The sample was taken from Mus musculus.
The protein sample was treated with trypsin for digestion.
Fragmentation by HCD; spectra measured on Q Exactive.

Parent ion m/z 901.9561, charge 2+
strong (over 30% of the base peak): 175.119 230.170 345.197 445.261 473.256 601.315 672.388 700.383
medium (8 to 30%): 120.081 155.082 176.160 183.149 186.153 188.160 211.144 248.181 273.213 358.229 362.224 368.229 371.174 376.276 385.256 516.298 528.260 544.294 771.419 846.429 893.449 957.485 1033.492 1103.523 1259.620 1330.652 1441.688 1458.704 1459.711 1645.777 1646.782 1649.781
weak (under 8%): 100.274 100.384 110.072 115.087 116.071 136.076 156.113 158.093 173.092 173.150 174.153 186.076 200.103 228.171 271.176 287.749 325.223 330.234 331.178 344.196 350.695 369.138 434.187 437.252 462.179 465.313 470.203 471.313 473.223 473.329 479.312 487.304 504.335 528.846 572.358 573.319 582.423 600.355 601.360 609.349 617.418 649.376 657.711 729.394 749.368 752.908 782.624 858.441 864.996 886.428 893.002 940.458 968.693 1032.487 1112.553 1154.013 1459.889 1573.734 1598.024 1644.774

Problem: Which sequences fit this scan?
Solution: (tmt)-DQAGVAEGPGFC(cam)PLR
Probability: 99%

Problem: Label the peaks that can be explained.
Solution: [(175.119, "y1"), (385.256, "y3"), (846.429, "y7"), (1032.487, "y9"), (1103.523, "y10"), (1259.620, "y12"), (1330.652, "y13"), (1458.704, "y14"), (345.197, "b1"), (473.256, "b2"), (544.294, "b3"), (601.315, "b4"), (700.383, "b5"), (771.419, "b6"), (957.485, "b8"), (158.093, "y1-NH3"), (271.176, "y2-NH3"), (368.229, "y3-NH3"), (528.260, "y4-NH3"), (886.428, "y8-NH3"), (1441.688, "y14-NH3"), (940.458, "b8-NH3"), (445.261, "a2"), (516.298, "a3"), (573.319, "a4"), (672.388, "a5"), (893.449, "parent-NH3++"), (155.082, "internal-GP"), (183.149, "internal-PL-CO"), (200.103, "internal-QA"), (211.144, "internal-PL"), (371.174, "internal-C(cam)PL"), (462.179, "internal-PGFC(cam)"), (120.081, "imm F"), (230.170, "intact tag"), (1033.492, "y9 13C"), (1459.711, "y14 13C")]

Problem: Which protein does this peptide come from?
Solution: Collagen type V alpha 3 chain (Col5a3, Q9JLI2), residues 44 to 58.

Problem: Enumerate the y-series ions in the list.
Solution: y1, y3, y7, y9, y10, y12, y13 and y14.